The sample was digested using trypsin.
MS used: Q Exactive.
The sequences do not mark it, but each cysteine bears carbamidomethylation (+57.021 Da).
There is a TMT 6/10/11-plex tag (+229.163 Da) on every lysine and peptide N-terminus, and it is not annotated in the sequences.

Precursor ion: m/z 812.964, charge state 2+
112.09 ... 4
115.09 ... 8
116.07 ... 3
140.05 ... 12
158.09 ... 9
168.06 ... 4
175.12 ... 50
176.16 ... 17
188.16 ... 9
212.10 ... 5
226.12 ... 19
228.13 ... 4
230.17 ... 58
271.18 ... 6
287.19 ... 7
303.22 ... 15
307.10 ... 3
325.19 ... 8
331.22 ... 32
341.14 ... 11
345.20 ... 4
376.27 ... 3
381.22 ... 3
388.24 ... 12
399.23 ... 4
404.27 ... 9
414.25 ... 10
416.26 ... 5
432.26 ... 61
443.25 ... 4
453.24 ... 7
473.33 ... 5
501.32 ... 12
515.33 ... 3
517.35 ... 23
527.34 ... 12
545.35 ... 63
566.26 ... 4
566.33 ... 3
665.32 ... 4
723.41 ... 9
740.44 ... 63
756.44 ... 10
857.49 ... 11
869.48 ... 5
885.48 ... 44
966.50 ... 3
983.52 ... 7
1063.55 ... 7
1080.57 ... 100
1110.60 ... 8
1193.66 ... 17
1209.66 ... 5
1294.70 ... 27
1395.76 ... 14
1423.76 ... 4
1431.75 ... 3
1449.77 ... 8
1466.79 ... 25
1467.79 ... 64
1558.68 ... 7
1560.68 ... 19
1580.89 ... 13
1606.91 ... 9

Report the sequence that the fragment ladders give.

The precursor ion at m/z 812.964 carries charge 2+, so its neutral mass is 1623.913 Da.

y series from the C-terminal end, starting value H2O + H+ (19.018):
y1 175.12: +156.10 = R
y3 416.26: +241.14 = a gap consistent with L/I + Q
y4 515.33: +99.07 = V
y6 740.44: +225.11 = a gap consistent with P + Q
y7 869.48: +129.04 = E
y8 983.52: +114.04 = N
y9 1080.57: +97.05 = P
y10 1193.66: +113.09 = L/I
y11 1294.70: +101.04 = T
Delta (MH+ - last y): 330.22 = T with the terminal +229.16

b series from the N-terminal end, starting value H+ (1.007):
b1 331.22: +330.21 = T with the terminal +229.16
b2 432.26: +101.04 = T
b3 545.35: +113.09 = L/I
b5 756.44: +211.09 = a gap consistent with N + P
b6 885.48: +129.04 = E
b8 1110.60: +225.12 = a gap consistent with P + Q
b9 1209.66: +99.06 = V
Last b -> MH+ - H2O (whole peptide): 397.25 = a stretch of undetermined residues

The steps fix TTLPNE[gap 225.12]V[gap 241.14]R, where a mass stands for residues that they leave open. I and L are not distinguished.

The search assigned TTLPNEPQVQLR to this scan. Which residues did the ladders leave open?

225.12: PQ, 225.111 by calculation
241.14: QL, 241.143 by calculation
The whole peptide comes to 1623.915 Da, against 1623.913 measured.

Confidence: 99%
Peak annotations: 112.09 (imm. R-NH3); 158.09 (y1-NH3); 175.12 (y1); 212.10 (int. PN); 226.12 (int. PQ); 228.13 (int. QV); 230.17 (whole tag); 271.18 (y2-NH3); 303.22 (a1); 325.19 (int. LPN); 331.22 (b1); 341.14 (int. PNE); 399.23 (y3-NH3); 404.27 (a2); 414.25 (b2-H2O); 416.26 (y3); 432.26 (b2); 453.24 (int. PQVQ); 515.33 (y4); 517.35 (a3); 527.34 (b3-H2O); 545.35 (b3); 566.26 (int. PNEPQ); 566.33 (int. PQVQL); 665.32 (int. PNEPQV); 723.41 (y6-NH3); 740.44 (y6); 756.44 (b5); 857.49 (a6); 869.48 (y7); 885.48 (b6); 966.50 (y8-NH3); 983.52 (y8); 1063.55 (y9-NH3); 1080.57 (y9); 1110.60 (b8); 1193.66 (y10); 1209.66 (b9); 1294.70 (y11)